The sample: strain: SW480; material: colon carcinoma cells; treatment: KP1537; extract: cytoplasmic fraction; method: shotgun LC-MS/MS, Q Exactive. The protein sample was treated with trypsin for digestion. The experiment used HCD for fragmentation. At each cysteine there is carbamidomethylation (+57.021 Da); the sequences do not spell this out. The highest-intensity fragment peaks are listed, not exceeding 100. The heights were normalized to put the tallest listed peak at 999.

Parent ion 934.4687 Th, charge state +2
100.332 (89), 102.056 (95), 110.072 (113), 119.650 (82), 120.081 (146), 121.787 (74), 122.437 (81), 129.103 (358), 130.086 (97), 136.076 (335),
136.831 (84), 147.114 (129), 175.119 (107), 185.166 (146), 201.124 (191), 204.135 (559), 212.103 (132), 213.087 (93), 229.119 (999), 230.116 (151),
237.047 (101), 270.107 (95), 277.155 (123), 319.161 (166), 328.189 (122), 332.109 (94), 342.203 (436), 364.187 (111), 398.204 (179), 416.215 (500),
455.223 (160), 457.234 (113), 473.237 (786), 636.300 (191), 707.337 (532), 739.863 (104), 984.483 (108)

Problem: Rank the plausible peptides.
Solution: LDIVEDSIYIAYGPN[Deamidated]GK (0.99)

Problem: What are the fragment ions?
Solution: 229.119 = b(2) | 473.237 = y(5) | 204.135 = y(2) | 707.337 = y(7) | 416.215 = y(4) | 342.203 = b(3) | 129.103 = y(1)-H2O | 136.076 = imm. Y | 201.124 = a(2) | 636.300 = y(6) | 398.204 = y(4)-H2O | 319.161 = y(3) | 147.114 = y(1) | 277.155 = int(IY) | 328.189 = int(DIV) | 364.187 = int(SIY) | 130.086 = y(1)-NH3 | 102.056 = imm. E | 270.107 = int(GPN[Deamidated]) | 332.109 = int(EDS) | 213.087 = int(PN[Deamidated])

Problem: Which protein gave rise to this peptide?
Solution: RNA-binding protein 12 (RBM12, Q9NTZ6), residues 453 to 469.

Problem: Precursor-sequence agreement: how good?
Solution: The expected m/z is 934.4698, making the error -1.2 ppm.

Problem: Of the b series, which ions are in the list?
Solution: b2 and b3.